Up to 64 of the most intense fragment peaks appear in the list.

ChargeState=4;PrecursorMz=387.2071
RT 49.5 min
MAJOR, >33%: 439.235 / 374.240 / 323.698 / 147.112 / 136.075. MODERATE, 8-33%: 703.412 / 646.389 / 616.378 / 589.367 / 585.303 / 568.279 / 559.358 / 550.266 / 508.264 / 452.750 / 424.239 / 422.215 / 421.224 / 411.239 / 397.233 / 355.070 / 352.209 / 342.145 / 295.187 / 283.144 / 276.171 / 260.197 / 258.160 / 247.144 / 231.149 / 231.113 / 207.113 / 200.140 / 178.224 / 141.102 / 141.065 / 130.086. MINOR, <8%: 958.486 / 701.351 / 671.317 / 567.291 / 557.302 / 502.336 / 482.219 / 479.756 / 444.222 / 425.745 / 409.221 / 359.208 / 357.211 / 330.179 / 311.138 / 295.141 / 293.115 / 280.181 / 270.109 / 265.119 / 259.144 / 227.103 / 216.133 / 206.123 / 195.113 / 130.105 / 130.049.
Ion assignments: 147.11 y1 +K; 260.20 y2 +I; 374.24 y3 +N; 616.38 y4 +K(+114.04); 703.41 y5 +S; 352.21 y5(2+); 425.75 y6(2+) +F; 276.17 b2 +KF; 439.24 b3 +Y; 568.28 b4 +E; 130.09 y1-17; 357.21 y3-17; 258.16 b2-18; 259.14 b2-17; 421.22 b3-18; 550.27 b4-18; 411.24 a3; 265.12 YE-28 internal; 283.14 FY-28 internal; 293.12 YE internal; 311.14 FY internal; 330.18 SK(+114.04) internal; 444.22 SK(+114.04)N internal; 557.30 SK(+114.04)NI internal; 136.08 imm(Y)
Candidate: KFYEQFSK(+114.04)NIK
Chance of being right: 99%
Lower-ranked matches: none found
Modified residues: a diglycine remnant of ubiquitin on K8; Molecular formula: C72H108N18O20; Mass error: +0.4 ppm; Share of listed intensity explained: 52%; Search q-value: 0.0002; Protein: Heat shock protein HSP 90-alpha (HSP90AA1, P07900); Precursor neutral mass: 1544.799 Da

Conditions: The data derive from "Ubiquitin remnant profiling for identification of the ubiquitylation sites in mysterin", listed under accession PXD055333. Sample source (organism): Homo sapiens. The sample: strain: HEK293T; material: cells; genotype: mysterin wild type overexpression; extract: K-ε-GG ubiquitin remnant peptide enrichment. The proteins were cleaved with trypsin. Precursors were fragmented using HCD; instrument: Orbitrap Fusion Lumos.